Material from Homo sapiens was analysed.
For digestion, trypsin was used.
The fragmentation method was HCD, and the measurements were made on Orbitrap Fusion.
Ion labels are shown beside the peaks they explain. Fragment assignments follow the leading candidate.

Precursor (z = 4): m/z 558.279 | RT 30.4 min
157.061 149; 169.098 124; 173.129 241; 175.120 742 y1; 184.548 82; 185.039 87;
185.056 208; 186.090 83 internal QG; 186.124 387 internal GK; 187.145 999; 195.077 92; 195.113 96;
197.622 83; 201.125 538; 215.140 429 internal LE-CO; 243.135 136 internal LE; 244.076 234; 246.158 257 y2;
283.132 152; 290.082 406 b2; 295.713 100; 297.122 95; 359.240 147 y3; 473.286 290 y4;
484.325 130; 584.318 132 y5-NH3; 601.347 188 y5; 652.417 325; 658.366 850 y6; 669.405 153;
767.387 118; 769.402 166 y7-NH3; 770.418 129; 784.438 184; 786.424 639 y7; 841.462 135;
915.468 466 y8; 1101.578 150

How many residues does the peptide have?
It contains 19 residues.

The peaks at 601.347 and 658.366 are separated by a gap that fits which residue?
Difference 57.019, in line with glycine (G) (residue mass 57.021).

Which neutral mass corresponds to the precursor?
Multiplying (m/z − 1.00728) by 4 gives a neutral mass of 2229.087 Da.

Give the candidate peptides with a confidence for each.
C(+71.04)DLEDERVVGKEQGQNLAR
Reliability: almost certain, 99%
Other contenders: none found

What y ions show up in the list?
y1, y2, y3, y4, y5, y6, y7 and y8.

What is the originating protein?
Ras-related protein Rap-1A (RAP1A, P62834), residues 118 to 136 (not unique: other genes encoding it, 2).

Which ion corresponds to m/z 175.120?
m/z 175.120 is y1: the last residue (R), charge 1+.